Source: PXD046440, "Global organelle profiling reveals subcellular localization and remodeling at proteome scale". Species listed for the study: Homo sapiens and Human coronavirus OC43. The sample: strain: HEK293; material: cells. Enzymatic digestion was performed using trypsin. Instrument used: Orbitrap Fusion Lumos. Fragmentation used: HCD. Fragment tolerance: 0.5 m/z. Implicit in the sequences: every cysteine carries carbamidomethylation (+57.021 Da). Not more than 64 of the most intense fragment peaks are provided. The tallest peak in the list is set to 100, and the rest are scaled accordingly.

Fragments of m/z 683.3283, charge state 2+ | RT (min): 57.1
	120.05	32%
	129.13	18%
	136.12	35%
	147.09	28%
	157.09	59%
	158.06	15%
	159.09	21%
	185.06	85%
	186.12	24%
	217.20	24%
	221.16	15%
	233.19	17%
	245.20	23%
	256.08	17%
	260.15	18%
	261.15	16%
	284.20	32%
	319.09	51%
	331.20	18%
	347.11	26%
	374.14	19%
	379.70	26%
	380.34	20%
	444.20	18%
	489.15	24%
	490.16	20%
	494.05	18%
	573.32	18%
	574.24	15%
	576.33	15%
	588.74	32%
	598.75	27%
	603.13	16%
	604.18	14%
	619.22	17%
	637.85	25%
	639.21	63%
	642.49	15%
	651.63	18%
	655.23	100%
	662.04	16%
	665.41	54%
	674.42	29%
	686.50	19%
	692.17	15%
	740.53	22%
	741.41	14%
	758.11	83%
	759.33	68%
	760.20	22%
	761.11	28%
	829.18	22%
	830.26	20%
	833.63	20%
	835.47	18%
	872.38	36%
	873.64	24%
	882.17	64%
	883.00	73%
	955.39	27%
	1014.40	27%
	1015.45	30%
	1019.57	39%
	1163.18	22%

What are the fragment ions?
y1 +K: 147.09
y2 +L: 260.15
y3 +A: 331.20
y4 +L: 444.20
y5 +E: 573.32
y6 +L: 686.50
y8 +DA: 872.38
y9 +M(ox): 1019.57
b2 +CW: 347.11
b3 +M(ox): 494.05
y1-H2O: 129.13
y7-NH3: 740.53
b5-H2O: 662.04
a2: 319.09
parent-H2O++: 674.42
imm W: 159.09

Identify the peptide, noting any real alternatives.
CWM(ox)DALELALK
Match probability: 99%

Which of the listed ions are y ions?
y1, y2, y3, y4, y5, y6, y8 and y9.

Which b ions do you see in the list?
b2 and b3.